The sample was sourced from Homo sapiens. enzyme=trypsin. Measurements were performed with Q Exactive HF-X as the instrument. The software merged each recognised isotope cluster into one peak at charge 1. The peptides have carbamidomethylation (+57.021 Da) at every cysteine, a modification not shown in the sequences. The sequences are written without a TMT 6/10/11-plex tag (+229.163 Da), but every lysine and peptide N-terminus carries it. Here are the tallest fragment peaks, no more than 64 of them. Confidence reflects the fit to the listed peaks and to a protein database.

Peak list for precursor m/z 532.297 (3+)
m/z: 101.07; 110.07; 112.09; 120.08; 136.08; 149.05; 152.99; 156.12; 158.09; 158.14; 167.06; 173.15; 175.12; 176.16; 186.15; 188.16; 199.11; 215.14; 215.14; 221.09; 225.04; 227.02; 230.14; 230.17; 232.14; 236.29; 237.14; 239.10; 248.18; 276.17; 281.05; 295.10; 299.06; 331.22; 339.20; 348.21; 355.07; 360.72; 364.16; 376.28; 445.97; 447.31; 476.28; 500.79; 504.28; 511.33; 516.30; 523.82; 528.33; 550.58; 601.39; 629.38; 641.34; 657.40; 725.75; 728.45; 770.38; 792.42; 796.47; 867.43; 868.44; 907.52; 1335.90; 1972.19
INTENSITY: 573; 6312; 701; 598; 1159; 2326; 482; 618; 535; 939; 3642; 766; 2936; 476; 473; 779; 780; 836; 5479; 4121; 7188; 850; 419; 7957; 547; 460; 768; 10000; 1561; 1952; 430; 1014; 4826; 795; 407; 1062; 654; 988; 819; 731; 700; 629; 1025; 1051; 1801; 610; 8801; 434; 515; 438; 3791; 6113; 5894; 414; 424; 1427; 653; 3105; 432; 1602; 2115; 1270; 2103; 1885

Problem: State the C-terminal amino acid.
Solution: Arginine (R).

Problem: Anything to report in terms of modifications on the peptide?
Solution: None.

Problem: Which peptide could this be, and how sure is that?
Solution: TQGLVPEHVETR - 99%

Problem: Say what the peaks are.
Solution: imm(Q) 101.07; imm(H) 110.07; imm(R-NH3) 112.09; y(1)-NH3 158.09; y(1) 175.12; tag ion 230.17; y(2) 276.17; b(1) 331.22; internal PEH 364.16; y(4) 504.28; b(3) 516.30; a(4) 601.39; b(4) 629.38; y(5) 641.34; b(5) 728.45; y(6) 770.38; y(7) 867.43

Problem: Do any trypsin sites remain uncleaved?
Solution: Missed sites: 0.

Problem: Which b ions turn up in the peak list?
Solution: b1, b3, b4 and b5.